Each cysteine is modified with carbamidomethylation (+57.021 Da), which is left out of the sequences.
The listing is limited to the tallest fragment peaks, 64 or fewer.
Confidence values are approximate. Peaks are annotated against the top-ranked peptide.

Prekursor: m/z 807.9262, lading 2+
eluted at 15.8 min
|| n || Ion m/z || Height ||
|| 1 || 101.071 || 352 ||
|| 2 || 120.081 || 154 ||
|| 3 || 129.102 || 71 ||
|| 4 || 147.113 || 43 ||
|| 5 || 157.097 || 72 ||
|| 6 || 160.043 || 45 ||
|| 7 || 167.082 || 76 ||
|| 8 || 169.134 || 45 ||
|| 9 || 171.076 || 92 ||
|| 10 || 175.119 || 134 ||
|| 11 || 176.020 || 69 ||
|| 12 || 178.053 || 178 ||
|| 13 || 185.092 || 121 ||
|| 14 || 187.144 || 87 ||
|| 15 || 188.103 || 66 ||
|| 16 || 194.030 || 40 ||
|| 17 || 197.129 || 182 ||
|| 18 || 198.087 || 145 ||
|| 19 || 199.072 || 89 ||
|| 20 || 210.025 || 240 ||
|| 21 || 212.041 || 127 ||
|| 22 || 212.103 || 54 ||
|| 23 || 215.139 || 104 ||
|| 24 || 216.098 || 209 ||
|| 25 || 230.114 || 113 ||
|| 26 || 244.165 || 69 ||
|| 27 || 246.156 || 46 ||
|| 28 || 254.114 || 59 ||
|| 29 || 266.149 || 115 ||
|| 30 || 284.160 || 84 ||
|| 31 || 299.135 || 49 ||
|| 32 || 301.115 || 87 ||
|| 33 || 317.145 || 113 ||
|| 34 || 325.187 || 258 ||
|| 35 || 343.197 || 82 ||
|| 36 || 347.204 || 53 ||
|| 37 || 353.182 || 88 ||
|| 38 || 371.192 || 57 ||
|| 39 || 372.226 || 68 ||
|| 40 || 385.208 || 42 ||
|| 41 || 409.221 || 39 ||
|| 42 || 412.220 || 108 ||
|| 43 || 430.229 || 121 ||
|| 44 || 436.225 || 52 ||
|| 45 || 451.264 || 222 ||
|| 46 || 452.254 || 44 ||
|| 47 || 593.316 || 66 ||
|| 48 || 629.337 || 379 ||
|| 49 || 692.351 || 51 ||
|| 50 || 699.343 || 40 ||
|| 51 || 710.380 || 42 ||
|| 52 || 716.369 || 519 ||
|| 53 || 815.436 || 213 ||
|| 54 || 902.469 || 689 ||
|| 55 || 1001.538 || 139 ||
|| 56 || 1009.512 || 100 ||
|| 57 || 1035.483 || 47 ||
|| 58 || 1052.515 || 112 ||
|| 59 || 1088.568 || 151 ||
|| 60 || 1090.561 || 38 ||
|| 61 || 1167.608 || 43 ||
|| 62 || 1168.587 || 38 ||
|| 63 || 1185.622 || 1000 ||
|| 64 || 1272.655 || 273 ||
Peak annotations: 175.119 (y1+), 246.156 (y2+), 347.204 (y3+), 629.337 (y6+), 716.369 (y7+), 815.436 (y8+), 902.469 (y9+), 1001.538 (y10+), 1088.568 (y11+), 1185.622 (y12+), 593.316 (y12++), 1272.655 (y13+), 215.139 (b2+), 343.197 (b3+), 430.229 (b4+), 699.343 (y7-NH3+), 1167.608 (y12-H2O+), 1168.587 (y12-NH3+), 692.351 (y14-NH3++), 197.129 (b2-H2O+), 325.187 (b3-H2O+), 412.220 (b4-H2O+), 187.144 (a2+), 157.097 (SP-CO internal), 167.082 (SP-H2O internal), 185.092 (SP internal), 188.103 (QS-CO internal), 198.087 (QS-H2O internal), 212.103 (TQ-H2O internal), 216.098 (QS internal), 230.114 (TQ internal), 266.149 (PSV-H2O internal), 284.160 (PSV internal), 299.135 (TQS-H2O internal), 317.145 (TQS internal), 371.192 (SPSV internal), 101.071 (Imm-Q)
Putative IDs:
1. LTQSPSVSVSPGQTAR: 0.75
Measured neutral mass: 1613.838 Da

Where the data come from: Taxon: Homo sapiens. Tandem mass spectra were obtained by HCD.